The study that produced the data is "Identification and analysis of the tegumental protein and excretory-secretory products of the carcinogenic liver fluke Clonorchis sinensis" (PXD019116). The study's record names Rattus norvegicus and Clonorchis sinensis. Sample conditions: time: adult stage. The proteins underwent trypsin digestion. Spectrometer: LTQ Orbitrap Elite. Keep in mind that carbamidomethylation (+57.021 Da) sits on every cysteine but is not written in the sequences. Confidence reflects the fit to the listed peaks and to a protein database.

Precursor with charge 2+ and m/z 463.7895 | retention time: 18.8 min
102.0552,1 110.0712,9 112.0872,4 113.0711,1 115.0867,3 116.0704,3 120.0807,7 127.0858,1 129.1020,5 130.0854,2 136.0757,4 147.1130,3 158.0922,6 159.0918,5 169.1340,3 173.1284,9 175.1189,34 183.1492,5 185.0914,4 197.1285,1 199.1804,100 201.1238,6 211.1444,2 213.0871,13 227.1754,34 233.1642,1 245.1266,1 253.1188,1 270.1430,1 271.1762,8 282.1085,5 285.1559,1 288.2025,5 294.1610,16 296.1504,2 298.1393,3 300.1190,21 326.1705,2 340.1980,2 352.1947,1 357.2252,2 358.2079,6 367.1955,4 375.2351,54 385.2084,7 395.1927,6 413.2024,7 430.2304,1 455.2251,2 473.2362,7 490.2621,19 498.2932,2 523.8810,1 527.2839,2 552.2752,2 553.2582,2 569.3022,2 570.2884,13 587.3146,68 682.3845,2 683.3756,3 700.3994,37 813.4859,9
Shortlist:
1. IILPDSIR	0.99
Modifications: none
Calculated mass: 925.5597 Da
Precursor error: +5.2 ppm
From protein: Cystathionine beta-synthase (CSKR_113696, A0A8T1MXP9)
Residues: 340-347
Cleavage: one end was not made by the enzyme
Residues the ladder does not order: none
Assigned peaks:
y1: 175.1189
y2: 288.2025
y3: 375.2351
y4: 490.2621
y5: 587.3146
y5^2: 294.1610
y6: 700.3994
y7: 813.4859
b2: 227.1754
y1-17: 158.0922
y2-17: 271.1762
y3-18: 357.2252
y3-17: 358.2079
y4-17: 473.2362
y5-18: 569.3022
y5-17: 570.2884
y5-18^2: 285.1559
y6-18: 682.3845
y6-17: 683.3756
a2: 199.1804
internal SI-28: 173.1284
internal LP-28: 183.1492
internal PD-28: 185.0914
internal SI: 201.1238
internal LP: 211.1444
internal PD: 213.0871
internal PDS-18: 282.1085
internal PDS: 300.1190
internal LPD: 326.1705
internal LPDS: 413.2024
Imm-R-17: 112.0872